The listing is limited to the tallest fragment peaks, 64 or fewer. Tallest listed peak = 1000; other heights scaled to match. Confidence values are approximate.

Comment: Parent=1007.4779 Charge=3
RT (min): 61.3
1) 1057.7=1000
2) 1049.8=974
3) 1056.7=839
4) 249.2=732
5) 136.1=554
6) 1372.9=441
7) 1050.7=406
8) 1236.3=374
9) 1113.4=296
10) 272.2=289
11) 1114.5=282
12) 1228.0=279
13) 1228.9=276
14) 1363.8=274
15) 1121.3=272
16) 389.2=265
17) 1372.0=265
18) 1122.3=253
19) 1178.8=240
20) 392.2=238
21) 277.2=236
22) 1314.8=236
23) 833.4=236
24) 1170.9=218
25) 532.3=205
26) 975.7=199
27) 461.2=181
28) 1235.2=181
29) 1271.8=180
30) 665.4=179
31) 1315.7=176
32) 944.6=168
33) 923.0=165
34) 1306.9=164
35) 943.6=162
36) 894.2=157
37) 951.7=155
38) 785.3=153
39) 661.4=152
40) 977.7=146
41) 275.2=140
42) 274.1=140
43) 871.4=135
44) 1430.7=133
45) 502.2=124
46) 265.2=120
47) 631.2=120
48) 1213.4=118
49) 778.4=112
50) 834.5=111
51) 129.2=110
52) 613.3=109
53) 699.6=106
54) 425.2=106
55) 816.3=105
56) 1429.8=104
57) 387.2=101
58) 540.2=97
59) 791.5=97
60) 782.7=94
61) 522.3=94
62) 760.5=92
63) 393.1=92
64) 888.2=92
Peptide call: YIDSADLEP[Oxidation]ITSQEEPVRYHEAWQK (fair)
Identified fragments: 275.2 is y2, 461.2 is y3, 532.3 is y4, 661.4 is y5, 944.6 is y15^2+, 1057.7 is y17^2+, 1178.8 is y19^2+, 1236.3 is y20^2+, 1372.9 is y23^2+, 277.2 is b2, 392.2 is b3, 665.4 is b6, 778.4 is b7, 249.2 is a2, 522.3 is a5, 894.2 is y14^2+ or b16-H2O^2+, 1271.8 is y21^2+ or b22-H2O^2+, 136.1 is Y immonium

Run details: The material is from Homo sapiens. Peptides were generated by digestion with trypsin. Tandem mass spectra were obtained on Orbitrap Fusion by means of HCD fragmentation. Fragment tolerance: 0.5 m/z.